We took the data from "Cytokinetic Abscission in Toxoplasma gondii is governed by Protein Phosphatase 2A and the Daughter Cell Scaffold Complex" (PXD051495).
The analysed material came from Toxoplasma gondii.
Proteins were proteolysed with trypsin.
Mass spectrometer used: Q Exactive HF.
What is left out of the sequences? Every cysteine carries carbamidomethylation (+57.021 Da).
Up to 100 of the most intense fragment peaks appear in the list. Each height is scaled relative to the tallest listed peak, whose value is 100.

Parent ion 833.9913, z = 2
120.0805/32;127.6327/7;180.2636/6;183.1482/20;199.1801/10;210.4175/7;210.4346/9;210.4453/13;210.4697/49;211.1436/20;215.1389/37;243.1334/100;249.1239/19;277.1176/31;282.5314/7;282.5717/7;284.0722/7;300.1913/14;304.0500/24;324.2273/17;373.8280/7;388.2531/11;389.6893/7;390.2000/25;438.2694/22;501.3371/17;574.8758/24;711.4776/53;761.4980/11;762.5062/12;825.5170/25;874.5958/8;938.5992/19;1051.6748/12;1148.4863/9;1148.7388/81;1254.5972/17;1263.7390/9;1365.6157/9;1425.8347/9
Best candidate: LEFEPLLNPLLLQK
Confidence in the match: 99%
Molecular formula: C80H131N17O21
Calculated mass: 1665.9705 Da
Mass error: -1.5 ppm
Intensity explained: 68%
Bond coverage: 9 of 13
Source protein: Pyrophosphate--fructose 6-phosphate 1-phosphotransferase (PFKII, A0A125YKV6)
Peak annotations: 388.2531: y3 +LQK, 501.3371: y4 +L, 711.4776: y6 +PL, 825.5170: y7 +N, 938.5992: y8 +L, 1051.6748: y9 +L, 1148.7388: y10 +P, 574.8758: y10²⁺, 243.1334: b2 +LE, 390.2000: b3 +F, 215.1389: a2, 183.1482: int. PL-CO, 211.1436: int. PL, 249.1239: int. EF-CO, 277.1176: int. EF, 324.2273: int. PLL, 438.2694: int. PLLN, 120.0805: imm(F)